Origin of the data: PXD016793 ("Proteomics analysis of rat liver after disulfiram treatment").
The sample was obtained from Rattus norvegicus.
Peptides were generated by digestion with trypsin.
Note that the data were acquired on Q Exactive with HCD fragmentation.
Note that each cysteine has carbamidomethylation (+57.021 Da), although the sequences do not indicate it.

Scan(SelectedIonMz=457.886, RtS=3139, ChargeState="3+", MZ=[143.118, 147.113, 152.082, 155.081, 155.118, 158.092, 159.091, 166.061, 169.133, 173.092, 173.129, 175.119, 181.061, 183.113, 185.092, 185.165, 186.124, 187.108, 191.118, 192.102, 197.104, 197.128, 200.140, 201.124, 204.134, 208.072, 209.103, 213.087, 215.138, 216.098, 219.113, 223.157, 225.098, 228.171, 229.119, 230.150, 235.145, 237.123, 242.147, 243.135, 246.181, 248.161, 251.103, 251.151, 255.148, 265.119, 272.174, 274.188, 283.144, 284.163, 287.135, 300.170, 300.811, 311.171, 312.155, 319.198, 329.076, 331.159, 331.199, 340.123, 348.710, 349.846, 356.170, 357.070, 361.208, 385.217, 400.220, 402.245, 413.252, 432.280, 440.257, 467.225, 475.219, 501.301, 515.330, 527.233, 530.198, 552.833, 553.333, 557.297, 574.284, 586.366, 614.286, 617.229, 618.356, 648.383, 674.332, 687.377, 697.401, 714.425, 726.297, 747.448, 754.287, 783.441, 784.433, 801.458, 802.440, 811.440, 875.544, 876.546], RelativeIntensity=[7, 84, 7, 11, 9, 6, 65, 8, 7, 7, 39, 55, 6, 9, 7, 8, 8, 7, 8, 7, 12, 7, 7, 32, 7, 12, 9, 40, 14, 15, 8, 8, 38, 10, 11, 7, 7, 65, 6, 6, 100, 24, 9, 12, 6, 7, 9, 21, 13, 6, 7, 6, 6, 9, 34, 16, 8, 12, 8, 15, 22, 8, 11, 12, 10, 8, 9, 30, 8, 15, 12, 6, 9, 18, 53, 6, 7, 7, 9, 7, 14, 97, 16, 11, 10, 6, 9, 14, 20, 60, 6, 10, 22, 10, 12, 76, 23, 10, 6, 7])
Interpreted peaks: 147.113 y1 +K, 248.161 y2 +T, 319.198 y3 +A, 432.280 y4 +L, 618.356 y5 +W, 574.284 y9++, 225.098 b2 +SH, 340.123 b3 +D, 617.229 b5 +YN, 754.287 b6 +H, 527.233 b8++ +WL, 230.150 y2-H2O, 197.104 a2, 726.297 a6, 159.091 immonium W
Assignment: SHDYNHWLATK
Probability correct: 99%
Modified residues: none | Formula: C62H86N18O18 | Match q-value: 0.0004 | From protein: Carbamoyl-phosphate synthase [ammonia], mitochondrial (Cps1, P07756) | Position in protein: 137-147 | Species: Rattus norvegicus | Specificity: one end was not made by the enzyme | Residues the ladder does not order: S1-H2, Y4-N5